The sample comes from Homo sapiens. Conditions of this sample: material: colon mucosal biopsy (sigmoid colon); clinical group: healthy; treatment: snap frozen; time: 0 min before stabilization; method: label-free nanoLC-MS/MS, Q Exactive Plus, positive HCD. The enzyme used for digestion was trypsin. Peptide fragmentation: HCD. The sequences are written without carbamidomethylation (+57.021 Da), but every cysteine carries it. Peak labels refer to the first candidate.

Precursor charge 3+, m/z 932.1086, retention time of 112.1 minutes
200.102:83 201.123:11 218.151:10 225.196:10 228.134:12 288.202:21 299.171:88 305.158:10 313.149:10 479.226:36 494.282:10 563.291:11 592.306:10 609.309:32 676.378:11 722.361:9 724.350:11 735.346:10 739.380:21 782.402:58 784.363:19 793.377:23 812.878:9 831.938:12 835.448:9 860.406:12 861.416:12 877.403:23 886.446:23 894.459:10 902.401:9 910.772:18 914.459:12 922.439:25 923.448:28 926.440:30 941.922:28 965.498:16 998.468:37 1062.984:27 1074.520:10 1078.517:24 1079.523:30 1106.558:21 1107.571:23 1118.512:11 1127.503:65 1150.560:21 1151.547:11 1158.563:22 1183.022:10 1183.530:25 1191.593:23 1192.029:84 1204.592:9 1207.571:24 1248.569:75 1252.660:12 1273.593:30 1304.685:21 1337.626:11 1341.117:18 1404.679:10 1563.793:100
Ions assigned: 494.28: y3, 609.31: y4, 305.16: y4++, 812.88: y13++, 877.40: y14++, 941.92: y15++, 998.47: y16++, 1062.98: y17++, 1127.50: y18++, 1192.03: y19++, 1248.57: y20++, 1341.12: y22++, 299.17: b3, 1118.51: y18-H2O++, 1183.02: y19-H2O++, 894.46: b8-H2O, 1183.53: y19-H2O++ M+1
Peptide: LGQLEEELEEEQSNSELLN[Deamidated]DRYR
Conf.: 85%
Lower-ranked matches: LGQLEEELEEEQSN[Deamidated]SELLNDRYR [5%]
The peaks do not settle the modification site.
Theoretical neutral mass: 2793.2941 Da | Precursor error: +3.5 ppm | Share of listed intensity explained: 36% | Protein: Myosin-14 (MYH14, Q7Z406) | Residues: 1755-1777 | Neutral mass: 2793.304 Da | Residues whose order the peaks leave open: G2-Q3, E11-N19, R21-R23